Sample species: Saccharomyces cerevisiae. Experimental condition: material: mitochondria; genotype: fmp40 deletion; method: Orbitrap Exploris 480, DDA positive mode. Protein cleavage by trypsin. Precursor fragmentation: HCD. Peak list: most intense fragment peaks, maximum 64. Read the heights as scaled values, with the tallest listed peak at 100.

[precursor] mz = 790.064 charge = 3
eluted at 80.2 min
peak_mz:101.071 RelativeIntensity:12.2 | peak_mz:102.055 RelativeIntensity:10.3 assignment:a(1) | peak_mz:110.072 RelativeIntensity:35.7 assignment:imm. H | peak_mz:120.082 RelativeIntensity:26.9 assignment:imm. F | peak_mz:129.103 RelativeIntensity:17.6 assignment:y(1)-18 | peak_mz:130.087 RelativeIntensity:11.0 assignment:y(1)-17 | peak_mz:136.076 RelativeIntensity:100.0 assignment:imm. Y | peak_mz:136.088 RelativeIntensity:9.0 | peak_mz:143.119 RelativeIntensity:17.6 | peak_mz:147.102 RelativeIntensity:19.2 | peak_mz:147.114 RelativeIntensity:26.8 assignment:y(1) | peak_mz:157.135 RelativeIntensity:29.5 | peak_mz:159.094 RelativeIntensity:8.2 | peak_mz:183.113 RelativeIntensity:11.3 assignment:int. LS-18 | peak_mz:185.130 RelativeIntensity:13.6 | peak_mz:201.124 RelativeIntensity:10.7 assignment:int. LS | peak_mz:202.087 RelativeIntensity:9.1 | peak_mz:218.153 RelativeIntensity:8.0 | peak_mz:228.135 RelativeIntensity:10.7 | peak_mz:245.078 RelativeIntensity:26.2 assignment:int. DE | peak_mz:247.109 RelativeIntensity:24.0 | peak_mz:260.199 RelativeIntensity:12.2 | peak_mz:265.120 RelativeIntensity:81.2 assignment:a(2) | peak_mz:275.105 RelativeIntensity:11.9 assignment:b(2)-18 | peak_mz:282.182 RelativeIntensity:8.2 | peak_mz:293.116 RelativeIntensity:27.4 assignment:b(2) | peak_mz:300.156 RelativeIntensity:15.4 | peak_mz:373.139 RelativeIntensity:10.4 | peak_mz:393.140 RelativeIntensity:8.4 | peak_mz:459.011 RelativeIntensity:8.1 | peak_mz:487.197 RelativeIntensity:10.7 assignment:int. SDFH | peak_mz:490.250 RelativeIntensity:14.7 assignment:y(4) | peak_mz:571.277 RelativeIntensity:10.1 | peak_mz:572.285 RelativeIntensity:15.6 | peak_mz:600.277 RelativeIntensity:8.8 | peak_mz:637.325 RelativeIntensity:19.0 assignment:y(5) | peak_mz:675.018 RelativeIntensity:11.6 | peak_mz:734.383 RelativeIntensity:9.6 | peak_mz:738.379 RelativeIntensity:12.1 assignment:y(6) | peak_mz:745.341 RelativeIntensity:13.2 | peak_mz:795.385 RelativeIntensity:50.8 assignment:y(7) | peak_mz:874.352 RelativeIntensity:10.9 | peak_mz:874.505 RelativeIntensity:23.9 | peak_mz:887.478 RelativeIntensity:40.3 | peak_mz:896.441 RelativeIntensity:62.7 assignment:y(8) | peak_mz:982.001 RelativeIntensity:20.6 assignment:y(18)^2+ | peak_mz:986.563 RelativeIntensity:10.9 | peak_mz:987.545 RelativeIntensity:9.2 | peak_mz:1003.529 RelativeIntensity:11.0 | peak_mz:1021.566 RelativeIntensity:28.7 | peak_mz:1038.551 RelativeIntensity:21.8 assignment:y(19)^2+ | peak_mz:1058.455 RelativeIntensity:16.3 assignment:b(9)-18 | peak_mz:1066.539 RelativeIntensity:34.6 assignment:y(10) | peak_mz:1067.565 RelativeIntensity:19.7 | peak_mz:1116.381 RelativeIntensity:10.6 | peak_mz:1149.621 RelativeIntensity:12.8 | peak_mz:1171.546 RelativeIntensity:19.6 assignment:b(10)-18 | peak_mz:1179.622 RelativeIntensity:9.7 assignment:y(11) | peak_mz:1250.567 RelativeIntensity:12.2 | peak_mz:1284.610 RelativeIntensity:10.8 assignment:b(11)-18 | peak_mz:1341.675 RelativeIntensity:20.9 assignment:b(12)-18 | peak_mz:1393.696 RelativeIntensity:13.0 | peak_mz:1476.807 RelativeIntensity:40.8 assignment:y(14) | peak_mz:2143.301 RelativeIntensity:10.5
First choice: EYLSDFHPSILGLTGTFDEVK (prob. 0.99)
Molecular formula: C109H162N24O35; Intensity explained: 60%; Backbone bonds with an ion: 11 of 20; Source protein: Protein SCO1, mitochondrial (SCO1, P23833); Location: 193-213; Organism: Saccharomyces cerevisiae; Observed mass: 2367.170 Da; Order not shown by the fragments: E1-Y2, S4-H7, P8-I10, G12-L13, D18-V20